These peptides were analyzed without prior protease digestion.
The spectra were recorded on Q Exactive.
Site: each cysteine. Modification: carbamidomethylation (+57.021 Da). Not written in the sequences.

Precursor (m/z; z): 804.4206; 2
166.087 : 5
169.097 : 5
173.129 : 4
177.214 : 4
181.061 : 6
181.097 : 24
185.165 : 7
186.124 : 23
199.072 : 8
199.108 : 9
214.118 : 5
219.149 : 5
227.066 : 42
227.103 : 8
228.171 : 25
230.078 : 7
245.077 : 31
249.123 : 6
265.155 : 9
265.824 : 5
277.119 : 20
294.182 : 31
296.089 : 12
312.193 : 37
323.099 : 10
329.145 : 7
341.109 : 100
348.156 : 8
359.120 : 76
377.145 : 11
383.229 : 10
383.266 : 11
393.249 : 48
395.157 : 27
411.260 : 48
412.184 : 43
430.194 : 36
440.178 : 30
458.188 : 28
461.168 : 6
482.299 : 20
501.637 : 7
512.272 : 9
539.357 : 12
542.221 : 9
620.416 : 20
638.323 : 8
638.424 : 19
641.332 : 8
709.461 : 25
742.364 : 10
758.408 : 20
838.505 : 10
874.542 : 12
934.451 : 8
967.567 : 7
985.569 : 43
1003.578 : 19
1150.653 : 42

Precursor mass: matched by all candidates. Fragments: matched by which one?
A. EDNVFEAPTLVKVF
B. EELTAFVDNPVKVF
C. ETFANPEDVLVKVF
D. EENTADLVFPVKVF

Option A: EDNVFEAPTLVKVF. Matched ions (b and y): 9 for A, 3 for B, 3 for C and 3 for D.

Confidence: 99%
Assigned peaks: y1 at 166.087, y2 at 265.155, y3 at 393.249, y8 at 874.542, y9 at 1003.578, y10 at 1150.653, b2 at 245.077, b3 at 359.120, b4 at 458.188, y9-H2O at 985.569, b2-H2O at 227.066, b3-H2O at 341.109, b4-H2O at 440.178, a4 at 430.194, internal AP at 169.097, internal PT-H2O at 181.097, internal NV-CO at 186.124, internal PT at 199.108, internal NV at 214.118, internal VK at 228.171, internal DN at 230.078, internal FE-CO at 249.123, internal FE at 277.119, internal PTL-H2O at 294.182, internal PTL at 312.193, internal DNV at 329.145, internal FEA at 348.156, internal APTL at 383.229, internal PTLV at 411.260, internal PTLVK at 539.357, internal PTLVKV at 638.424